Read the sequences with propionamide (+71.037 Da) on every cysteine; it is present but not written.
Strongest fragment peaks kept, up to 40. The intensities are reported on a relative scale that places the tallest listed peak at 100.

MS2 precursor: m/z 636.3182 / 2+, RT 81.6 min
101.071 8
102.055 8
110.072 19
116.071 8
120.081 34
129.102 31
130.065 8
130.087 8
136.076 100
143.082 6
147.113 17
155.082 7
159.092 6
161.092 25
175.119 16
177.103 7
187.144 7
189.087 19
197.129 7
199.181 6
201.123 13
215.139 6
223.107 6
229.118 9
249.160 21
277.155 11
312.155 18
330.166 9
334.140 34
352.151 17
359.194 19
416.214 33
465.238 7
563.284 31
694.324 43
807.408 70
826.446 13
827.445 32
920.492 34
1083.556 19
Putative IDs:
1. TSYIIMFGPDK (prob. 0.99)
Molecular formula: C59H90N12O17S; Monoisotopic mass: 1270.6268 Da; Share of listed intensity explained: 73%; Backbone bonds with an ion: 8 of 10; From protein: Calmegin (CLGN, O14967); Residues: 174-184; Residues the ladder does not order: T1-S2, P9-D10
Matched peaks:
- 120.081: F immonium
- 129.102: y1-H2O
- 130.087: y1-NH3
- 136.076: Y immonium
- 147.113: y1
- 155.082: int(GP)
- 161.092: a2
- 189.087: b2
- 249.160: int(YI-CO)
- 277.155: int(YI)
- 334.140: b3-H2O
- 352.151: b3
- 359.194: y3
- 416.214: y4
- 465.238: b4
- 563.284: y5
- 694.324: y6
- 807.408: y7
- 920.492: y8
- 1083.556: y9

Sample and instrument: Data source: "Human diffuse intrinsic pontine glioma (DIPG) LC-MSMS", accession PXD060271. Sampled organism(s): Homo sapiens. Proteins were digested with trypsin. Mass spectrometer: Q Exactive HF. Fragmentation method: HCD.